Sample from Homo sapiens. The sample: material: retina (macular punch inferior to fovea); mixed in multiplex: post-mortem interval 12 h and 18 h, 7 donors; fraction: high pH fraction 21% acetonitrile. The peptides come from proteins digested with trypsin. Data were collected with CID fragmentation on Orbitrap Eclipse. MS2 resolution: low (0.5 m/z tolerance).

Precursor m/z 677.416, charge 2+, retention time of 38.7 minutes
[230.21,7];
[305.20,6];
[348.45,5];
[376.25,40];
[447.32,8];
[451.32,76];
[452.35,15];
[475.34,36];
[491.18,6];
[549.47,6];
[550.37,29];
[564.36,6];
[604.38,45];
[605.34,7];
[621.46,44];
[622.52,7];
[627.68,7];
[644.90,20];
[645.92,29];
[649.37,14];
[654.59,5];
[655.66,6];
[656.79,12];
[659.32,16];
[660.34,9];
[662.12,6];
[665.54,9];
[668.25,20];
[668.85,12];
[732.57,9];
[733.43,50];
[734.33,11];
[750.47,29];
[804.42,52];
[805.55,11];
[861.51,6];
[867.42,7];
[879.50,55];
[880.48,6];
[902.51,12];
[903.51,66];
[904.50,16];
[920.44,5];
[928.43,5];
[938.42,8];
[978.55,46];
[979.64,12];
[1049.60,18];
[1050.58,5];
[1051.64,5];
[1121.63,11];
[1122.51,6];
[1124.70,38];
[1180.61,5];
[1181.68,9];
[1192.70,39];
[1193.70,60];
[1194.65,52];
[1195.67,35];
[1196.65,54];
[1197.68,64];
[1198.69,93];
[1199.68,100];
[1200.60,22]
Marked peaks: b1+ at 376.25 | a2+ at 447.32 | y1+ at 451.32 | y1+ M+1 at 452.35 | b2+ at 475.34 | y2+ at 550.37 | b3+ at 604.38 | b3+ M+1 at 605.34 | y3+ at 621.46 | y3+ M+1 at 622.52 | precursor-H2O++ at 668.25 | b4+ at 733.43 | b4+ M+1 at 734.33 | y4+ at 750.47 | b5+ at 804.42 | b5+ M+1 at 805.55 | y5-H2O+ at 861.51 | y5+ at 879.50 | y5+ M+1 at 880.48 | b6+ at 903.51 | b6+ M+1 at 904.50 | y6+ at 978.55 | y6+ M+1 at 979.64
Ranked matches:
1. [+304.2071]-AVEEAVK[+304.2071] (confidence 0.99)
Chemical formula: C48[13C]14H106N10[15N]4O18 | Matched intensity: 45% | Bonds covered: 6 of 6 | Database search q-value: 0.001 | Protein: Coiled-coil domain-containing protein 91 (CCDC91, Q7Z6B0) | Location: 384-390 | Protein's organism: Homo sapiens | Residues whose order the peaks leave open: none